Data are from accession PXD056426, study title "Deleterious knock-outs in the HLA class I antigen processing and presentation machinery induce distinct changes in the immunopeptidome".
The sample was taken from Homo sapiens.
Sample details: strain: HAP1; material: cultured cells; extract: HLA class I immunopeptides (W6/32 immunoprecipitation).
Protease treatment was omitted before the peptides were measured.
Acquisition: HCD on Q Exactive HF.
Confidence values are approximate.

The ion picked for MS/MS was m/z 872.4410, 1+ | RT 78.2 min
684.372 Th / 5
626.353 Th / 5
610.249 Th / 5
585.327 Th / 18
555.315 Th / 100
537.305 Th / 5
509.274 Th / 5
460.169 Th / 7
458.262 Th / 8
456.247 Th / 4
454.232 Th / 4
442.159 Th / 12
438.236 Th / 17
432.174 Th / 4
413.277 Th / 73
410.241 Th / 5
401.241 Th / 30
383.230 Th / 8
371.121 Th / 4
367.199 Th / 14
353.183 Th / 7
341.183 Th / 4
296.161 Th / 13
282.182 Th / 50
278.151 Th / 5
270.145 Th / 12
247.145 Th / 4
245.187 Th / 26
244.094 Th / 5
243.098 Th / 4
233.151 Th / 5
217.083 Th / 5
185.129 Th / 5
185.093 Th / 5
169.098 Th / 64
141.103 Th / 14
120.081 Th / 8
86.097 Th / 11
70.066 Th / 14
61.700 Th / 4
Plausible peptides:
1. SEDGAPALL, 90%
Mods: none; Chemical formula: C37H61N9O15; Theoretical neutral mass: 871.4287 Da; Backbone bonds with an ion: 3 of 8; Observed mass: 871.434 Da
Peaks accounted for:
imm. P	70.066
imm. L/I	86.097
b2	217.083
internal DGA	244.094
y2	245.187
internal PAL	282.182
b4-H2O	371.121
y4	413.277
a5	432.174
b5-H2O	442.159
b5	460.169
b7-H2O	610.249